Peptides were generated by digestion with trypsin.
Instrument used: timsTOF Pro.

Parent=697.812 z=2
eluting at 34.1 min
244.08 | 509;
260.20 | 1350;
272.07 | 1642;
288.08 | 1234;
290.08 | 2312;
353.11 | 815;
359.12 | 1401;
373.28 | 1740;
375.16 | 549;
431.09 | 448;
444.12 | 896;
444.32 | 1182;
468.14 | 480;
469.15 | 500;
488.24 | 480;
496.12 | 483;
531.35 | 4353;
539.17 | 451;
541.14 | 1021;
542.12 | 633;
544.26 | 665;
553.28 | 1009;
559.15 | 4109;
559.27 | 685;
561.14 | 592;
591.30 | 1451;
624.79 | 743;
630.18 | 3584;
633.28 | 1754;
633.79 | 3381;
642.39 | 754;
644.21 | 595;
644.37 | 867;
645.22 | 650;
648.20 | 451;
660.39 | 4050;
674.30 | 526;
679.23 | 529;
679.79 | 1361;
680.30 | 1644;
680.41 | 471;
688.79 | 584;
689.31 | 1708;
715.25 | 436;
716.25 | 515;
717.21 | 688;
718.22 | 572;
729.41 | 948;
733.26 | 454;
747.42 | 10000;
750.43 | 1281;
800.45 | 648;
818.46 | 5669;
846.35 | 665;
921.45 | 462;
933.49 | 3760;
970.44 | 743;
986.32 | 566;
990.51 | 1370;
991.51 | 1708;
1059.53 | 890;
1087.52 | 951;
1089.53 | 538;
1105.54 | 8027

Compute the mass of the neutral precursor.
M = (m/z − 1.00728) × 2 = 1393.609 Da.

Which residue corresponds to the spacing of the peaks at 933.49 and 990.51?
Spacing 57.02 -> glycine (G), residue mass 57.02.

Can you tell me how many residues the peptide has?
Peptide length = 13 residues.

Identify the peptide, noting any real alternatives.
EC(cam)N(deam)GDASESALLK
Estimated confidence: 0.98

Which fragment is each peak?
y2 260.20, y3 373.28, y4 444.32, y5 531.35, y6 660.39, y7 747.42, y8 818.46, y9 933.49, y10 990.51, y11 1105.54, y11++ 553.28, y12++ 633.28, b2 290.08, b6 648.20, y6-H2O 642.39, y7-H2O 729.41, y8-H2O 800.45, y11-H2O 1087.52, y11-H2O++ 544.26, b2-H2O 272.07, b4-H2O 444.12, b5-H2O 559.15, b6-H2O 630.18, b7-H2O 717.21, prec-H2O++ 688.79, prec-NH3++ 689.31, internal N(deam)GD 288.08, internal N(deam)GDA 359.12, y10 iso1 991.51

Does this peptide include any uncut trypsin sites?
The peptide contains none.